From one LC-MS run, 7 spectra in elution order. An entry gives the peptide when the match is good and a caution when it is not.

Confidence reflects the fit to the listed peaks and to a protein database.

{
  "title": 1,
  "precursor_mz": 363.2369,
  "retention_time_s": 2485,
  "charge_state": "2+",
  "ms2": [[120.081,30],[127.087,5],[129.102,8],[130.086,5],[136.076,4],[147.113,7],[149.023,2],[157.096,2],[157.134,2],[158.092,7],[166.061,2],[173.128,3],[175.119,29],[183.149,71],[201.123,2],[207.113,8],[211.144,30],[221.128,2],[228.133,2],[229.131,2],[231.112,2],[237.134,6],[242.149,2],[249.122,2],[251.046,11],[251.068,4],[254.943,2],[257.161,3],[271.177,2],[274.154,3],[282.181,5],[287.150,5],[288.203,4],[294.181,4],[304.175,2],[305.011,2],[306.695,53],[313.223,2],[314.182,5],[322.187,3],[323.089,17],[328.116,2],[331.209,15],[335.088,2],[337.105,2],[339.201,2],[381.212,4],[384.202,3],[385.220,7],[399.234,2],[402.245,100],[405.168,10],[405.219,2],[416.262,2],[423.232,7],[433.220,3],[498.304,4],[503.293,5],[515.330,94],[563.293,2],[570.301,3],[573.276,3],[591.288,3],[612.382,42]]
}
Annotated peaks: int GV-CO (129.102); int GV (157.096); y1-NH3+ (158.092); y1+ (175.119); a2+ (183.149); b2+ (211.144); int AGV (228.133); int LAG (242.149); y2-NH3+ (257.161); int PLA (282.181); y6++ (306.695); y3-NH3+ (314.182); y3+ (331.209); int PLAG (339.201); y4-NH3+ (385.220); y4+ (402.245); y5-NH3+ (498.304); y5+ (515.330); y6+ (612.382)
Leading candidate: LPLAGVR 0.90
Intensity explained: 71% | Bonds covered: 5 of 6

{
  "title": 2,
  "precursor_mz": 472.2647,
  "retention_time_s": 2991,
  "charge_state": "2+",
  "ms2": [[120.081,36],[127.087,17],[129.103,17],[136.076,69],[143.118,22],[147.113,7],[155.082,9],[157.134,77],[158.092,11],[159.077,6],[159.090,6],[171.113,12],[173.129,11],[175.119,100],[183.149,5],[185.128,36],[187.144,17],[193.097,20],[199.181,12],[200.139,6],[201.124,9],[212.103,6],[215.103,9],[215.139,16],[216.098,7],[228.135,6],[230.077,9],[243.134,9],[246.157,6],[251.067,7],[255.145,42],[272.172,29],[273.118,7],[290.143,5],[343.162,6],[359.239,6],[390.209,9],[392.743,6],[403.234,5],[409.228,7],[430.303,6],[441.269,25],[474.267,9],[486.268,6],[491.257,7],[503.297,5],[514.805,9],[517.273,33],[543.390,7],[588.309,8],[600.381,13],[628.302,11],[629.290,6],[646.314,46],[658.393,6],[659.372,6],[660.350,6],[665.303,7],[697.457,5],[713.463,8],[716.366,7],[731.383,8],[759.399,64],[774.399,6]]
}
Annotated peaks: a2+ (157.134); y1-NH3+ (158.092); y1+ (175.119); b2+ (185.128); y2-NH3+ (273.118); y2+ (290.143); int NLD (343.162); y3+ (403.234); y4+ (517.273); y5-H2O+ (628.302); y5-NH3+ (629.290); y5+ (646.314); y6+ (759.399)
Leading candidate: ALLENLDR 0.98
Intensity explained: 40% | Bonds covered: 6 of 7

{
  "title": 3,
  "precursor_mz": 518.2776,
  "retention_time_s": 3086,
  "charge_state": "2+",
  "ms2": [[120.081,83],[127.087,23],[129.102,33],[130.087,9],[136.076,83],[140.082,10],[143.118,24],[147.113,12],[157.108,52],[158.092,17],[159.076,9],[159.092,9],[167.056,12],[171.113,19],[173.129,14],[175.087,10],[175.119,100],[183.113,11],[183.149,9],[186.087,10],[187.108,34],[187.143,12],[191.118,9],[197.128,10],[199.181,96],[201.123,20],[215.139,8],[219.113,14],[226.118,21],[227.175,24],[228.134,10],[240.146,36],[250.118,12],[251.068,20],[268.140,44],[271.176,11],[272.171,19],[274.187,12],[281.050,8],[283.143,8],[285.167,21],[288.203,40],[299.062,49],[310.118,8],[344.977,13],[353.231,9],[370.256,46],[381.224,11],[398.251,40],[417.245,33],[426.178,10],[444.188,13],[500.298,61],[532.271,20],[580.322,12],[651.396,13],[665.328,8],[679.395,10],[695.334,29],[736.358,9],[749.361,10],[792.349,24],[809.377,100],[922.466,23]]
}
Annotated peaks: imm(Y) (136.076); y1-H2O+ (157.108); y1-NH3+ (158.092); y1+ (175.119); a2+ (199.181); b2+ (227.175); y2-NH3+ (271.176); y2+ (288.203); y3+ (417.245); y4+ (532.271); y5+ (695.334); y6-NH3+ (792.349); y6+ (809.377); y7+ (922.466)
Leading candidate: LLNYDEIR 0.99
Intensity explained: 41% | Bonds covered: 7 of 7

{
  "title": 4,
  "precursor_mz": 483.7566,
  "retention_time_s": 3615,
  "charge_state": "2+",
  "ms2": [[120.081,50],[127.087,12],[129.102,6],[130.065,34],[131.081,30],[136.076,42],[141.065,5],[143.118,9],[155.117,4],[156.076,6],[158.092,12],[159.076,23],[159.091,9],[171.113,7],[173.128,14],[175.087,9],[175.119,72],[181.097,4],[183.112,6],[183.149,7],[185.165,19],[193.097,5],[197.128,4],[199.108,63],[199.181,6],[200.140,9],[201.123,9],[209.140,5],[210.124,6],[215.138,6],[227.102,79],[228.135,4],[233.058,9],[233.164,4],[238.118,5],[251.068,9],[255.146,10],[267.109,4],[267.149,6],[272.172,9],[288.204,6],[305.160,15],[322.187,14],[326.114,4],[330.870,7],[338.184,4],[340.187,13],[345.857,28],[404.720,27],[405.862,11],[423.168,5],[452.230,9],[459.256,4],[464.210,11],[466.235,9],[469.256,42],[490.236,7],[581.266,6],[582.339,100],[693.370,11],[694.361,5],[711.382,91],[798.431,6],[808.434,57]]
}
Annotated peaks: imm(F) (120.081); a2+ (131.081); b2-H2O+ (141.065); y1-NH3+ (158.092); b2+ (159.076); int TP-CO (171.113); y1+ (175.119); int TP-H2O (181.097); int TP (199.108); int PE (227.102); a3+ (228.135); b3-H2O+ (238.118); y2-NH3+ (305.160); y2+ (322.187); int PEI (340.187); y6++ (404.720); y3-NH3+ (452.230); y3+ (469.256); y4+ (582.339); y5-H2O+ (693.370); y5-NH3+ (694.361); y5+ (711.382); y6+ (808.434)
Leading candidate: GTPEIFFR 0.98
Intensity explained: 66% | Bonds covered: 6 of 7

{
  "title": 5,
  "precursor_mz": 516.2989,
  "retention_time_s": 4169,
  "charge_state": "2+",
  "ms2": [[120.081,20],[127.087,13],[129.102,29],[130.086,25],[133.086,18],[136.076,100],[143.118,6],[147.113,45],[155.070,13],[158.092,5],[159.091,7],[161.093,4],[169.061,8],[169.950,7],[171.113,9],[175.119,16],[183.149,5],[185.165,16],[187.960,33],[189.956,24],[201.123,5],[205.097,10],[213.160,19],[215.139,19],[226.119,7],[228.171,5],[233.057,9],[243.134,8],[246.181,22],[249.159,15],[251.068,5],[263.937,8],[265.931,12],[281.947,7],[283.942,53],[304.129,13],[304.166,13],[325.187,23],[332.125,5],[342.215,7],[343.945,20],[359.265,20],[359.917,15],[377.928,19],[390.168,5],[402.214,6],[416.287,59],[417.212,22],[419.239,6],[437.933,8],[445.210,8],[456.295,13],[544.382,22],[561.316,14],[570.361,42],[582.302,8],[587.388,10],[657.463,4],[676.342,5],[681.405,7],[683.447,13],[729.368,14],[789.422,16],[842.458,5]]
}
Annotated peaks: none
Leading candidate: no peptide assigned

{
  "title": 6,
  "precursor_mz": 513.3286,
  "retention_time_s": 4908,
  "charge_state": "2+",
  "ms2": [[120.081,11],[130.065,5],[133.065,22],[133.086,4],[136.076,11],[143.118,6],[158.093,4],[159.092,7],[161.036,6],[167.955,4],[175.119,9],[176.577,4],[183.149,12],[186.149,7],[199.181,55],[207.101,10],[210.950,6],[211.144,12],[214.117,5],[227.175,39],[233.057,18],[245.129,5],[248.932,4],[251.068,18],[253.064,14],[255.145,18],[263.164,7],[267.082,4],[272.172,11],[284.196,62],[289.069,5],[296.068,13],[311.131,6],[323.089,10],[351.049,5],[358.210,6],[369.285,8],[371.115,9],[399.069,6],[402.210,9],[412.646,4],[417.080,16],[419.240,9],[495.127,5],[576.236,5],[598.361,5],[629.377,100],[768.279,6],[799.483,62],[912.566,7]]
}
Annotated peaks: imm(F) (120.081); y1-NH3+ (158.093); y1+ (175.119); int LP-CO (183.149); a2+ (199.181); int LP (211.144); b2+ (227.175); int FP (245.129); y2-NH3+ (255.145); y2+ (272.172); b3+ (284.196); int PIF (358.210); y3-NH3+ (402.210); y3+ (419.240); y5+ (629.377); y7+ (799.483); y8+ (912.566)
Leading candidate: LLGLPIFPR 0.95
Intensity explained: 62% | Bonds covered: 7 of 8

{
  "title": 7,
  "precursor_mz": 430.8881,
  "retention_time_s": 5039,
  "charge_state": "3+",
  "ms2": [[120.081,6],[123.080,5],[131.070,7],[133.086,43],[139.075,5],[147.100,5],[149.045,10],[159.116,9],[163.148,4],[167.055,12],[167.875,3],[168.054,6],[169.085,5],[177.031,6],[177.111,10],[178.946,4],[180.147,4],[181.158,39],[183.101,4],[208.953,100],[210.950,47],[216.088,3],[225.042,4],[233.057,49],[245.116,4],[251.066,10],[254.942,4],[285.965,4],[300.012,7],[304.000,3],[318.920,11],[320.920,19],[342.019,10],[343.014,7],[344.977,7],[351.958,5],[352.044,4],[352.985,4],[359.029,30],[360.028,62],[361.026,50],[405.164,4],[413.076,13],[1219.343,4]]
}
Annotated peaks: none
Leading candidate: not identified

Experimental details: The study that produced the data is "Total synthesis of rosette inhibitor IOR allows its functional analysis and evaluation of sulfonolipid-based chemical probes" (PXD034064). Enzyme used for proteolysis: trypsin.